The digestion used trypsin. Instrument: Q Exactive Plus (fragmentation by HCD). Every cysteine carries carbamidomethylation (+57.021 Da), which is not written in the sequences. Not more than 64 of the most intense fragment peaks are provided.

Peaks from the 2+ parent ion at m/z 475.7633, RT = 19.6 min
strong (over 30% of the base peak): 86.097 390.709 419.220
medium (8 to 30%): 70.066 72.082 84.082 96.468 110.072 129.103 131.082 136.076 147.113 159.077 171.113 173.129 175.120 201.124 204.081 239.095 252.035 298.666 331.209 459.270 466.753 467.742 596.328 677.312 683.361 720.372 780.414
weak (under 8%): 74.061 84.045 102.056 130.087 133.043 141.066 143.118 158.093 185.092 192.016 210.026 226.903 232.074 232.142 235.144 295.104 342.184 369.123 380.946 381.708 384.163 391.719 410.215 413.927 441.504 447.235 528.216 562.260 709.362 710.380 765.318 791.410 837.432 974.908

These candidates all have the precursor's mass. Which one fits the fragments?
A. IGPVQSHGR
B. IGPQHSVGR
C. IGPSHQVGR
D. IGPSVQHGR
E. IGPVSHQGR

IGPSHQVGR, candidate C.

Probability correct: 99%
Peak identities:
m/z 175.120: y1 +R
m/z 232.142: y2 +G
m/z 331.209: y3 +V
m/z 459.270: y4 +Q
m/z 596.328: y5 +H
m/z 298.666: y5++
m/z 683.361: y6 +S
m/z 342.184: y6++
m/z 780.414: y7 +P
m/z 390.709: y7++
m/z 837.432: y8 +G
m/z 419.220: y8++
m/z 171.113: b2 +IG
m/z 158.093: y1-NH3
m/z 381.708: y7-H2O++
m/z 410.215: y8-H2O++
m/z 143.118: a2
m/z 466.753: prec-H2O++
m/z 185.092: internal PS
m/z 70.066: imm(P)
m/z 72.082: imm(V)
m/z 84.045: imm(Q-NH3)
m/z 86.097: imm(L/I)
m/z 110.072: imm(H)